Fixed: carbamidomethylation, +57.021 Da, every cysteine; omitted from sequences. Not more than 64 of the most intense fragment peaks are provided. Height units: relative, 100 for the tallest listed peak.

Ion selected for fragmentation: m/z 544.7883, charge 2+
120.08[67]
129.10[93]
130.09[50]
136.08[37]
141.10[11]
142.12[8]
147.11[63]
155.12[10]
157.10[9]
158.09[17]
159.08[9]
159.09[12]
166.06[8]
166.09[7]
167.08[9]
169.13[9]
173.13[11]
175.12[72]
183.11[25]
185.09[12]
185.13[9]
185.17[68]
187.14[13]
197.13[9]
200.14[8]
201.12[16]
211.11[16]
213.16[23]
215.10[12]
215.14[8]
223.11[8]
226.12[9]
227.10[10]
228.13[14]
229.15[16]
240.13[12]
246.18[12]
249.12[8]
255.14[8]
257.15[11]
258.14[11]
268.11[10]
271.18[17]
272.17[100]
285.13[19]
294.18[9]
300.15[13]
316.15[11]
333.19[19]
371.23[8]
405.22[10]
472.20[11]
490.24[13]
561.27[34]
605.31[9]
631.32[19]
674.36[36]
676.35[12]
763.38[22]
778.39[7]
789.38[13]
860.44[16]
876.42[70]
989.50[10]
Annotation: 175.12: y1, 876.42: y8, 185.17: a2, 674.36: y6, 561.27: y5, 213.16: b2, 158.09: y1-NH3, 490.24: y4, 300.15: int. DIA, 789.38: y7, 316.15: int. LSD, 989.50: y9
Candidate: VLSDIANSNR
Reliability: 99%
Close rivals: none close
Molecular formula: C44H77N15O17
Calculated mass: 1087.5622 Da
Mass error: -0.1 ppm
Explained intensity: 29%
Order not shown by the fragments: N7-N9

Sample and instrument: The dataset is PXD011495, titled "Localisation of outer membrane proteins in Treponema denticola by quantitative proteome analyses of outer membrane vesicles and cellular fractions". Taxon: Treponema denticola ATCC 35405. Cleavage enzyme: trypsin. MS2 spectra: HCD, acquired on Q Exactive.